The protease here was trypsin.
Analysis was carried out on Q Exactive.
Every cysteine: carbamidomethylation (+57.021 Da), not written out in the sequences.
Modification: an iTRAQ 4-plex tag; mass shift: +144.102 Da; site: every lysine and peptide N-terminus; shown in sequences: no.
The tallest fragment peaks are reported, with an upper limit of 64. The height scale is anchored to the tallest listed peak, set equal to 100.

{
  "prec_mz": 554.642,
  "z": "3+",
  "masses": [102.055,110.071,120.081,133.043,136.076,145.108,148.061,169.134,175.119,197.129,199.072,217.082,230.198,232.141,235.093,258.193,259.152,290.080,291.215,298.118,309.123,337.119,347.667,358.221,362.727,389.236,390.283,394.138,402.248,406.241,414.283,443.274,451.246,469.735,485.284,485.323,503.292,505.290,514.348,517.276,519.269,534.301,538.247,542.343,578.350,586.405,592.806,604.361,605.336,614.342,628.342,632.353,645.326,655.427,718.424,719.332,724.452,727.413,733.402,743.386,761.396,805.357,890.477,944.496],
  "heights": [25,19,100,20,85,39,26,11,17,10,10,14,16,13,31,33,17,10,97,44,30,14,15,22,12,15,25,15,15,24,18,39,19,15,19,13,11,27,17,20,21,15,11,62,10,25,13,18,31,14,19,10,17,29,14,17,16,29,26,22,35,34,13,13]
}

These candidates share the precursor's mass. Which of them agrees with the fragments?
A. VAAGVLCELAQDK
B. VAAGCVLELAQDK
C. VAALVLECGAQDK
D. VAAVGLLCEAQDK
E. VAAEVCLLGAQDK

Answer: A (VAAGVLCELAQDK).

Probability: 0.99
Annotation:
- Imm-E, 102.055
- Imm-C(cam), 133.043
- cleaved tag, 145.108
- y1, 291.215
- y2, 406.241
- b4, 443.274
- a5, 514.348
- y3-NH3, 517.276
- y3, 534.301
- b5, 542.343
- y4, 605.336
- b6, 655.427
- y5, 718.424
- b8, 944.496